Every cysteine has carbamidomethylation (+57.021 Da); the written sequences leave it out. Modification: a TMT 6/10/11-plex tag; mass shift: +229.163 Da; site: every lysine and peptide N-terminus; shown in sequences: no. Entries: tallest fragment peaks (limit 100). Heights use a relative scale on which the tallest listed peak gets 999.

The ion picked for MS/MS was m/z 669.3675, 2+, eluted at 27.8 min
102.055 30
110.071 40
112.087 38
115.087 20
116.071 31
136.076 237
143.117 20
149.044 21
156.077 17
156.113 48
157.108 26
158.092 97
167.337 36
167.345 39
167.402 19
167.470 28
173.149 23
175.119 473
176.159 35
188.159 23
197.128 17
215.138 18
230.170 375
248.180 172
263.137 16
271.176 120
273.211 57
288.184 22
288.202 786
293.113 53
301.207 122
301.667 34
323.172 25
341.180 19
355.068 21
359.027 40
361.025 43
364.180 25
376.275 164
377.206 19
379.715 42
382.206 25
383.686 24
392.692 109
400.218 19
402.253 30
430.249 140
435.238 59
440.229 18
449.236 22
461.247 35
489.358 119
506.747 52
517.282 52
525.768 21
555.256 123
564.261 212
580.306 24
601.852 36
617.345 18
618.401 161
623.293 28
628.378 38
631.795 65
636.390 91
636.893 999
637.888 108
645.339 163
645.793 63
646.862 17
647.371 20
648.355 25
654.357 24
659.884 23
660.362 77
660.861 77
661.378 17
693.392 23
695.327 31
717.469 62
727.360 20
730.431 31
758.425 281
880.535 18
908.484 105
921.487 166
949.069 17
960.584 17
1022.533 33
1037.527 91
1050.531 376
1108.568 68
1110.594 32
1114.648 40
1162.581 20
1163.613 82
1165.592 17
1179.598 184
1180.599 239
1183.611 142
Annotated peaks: 175.119 (y1 +R), 288.202 (y2 +L), 580.306 (y4 +YE), 693.392 (y5 +L), 908.484 (y7 +SQ), 1037.527 (y8 +E), 301.207 (b1 +A), 430.249 (b2 +E), 517.282 (b3 +S), 645.339 (b4 +Q), 758.425 (b5 +L), 921.487 (b6 +Y), 1050.531 (b7 +E), 1163.613 (b8 +L), 157.108 (y1-H2O), 158.092 (y1-NH3), 271.176 (y2-NH3), 400.218 (y3-NH3), 273.211 (a1), 402.253 (a2), 617.345 (a4), 730.431 (a5), 1022.533 (a7), 660.362 (prec-H2O(2+)), 293.113 (YE internal), 102.055 (immonium E), 112.087 (immonium R-NH3), 136.076 (immonium Y), 230.170 (cleaved tag), 660.861 (prec-H2O(2+)+i)
ID: AESQLYELR, almost certain
PTMs: only the fixed ones
Elemental formula: C56[13C]4H97N14[15N]O19
Cleavages seen: 8 of 8
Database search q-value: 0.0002
Organism: Oceanidesulfovibrio marinus
Residues whose order the peaks leave open: none

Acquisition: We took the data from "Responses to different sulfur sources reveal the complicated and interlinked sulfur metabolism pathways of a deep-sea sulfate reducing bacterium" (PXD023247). Biological source: Oceanidesulfovibrio marinus. Experimental condition: run type: fraction series; strain: CS1; material: cells. The proteins had been digested by trypsin. For these measurements the instrument was Q Exactive Plus and fragmentation was done by HCD.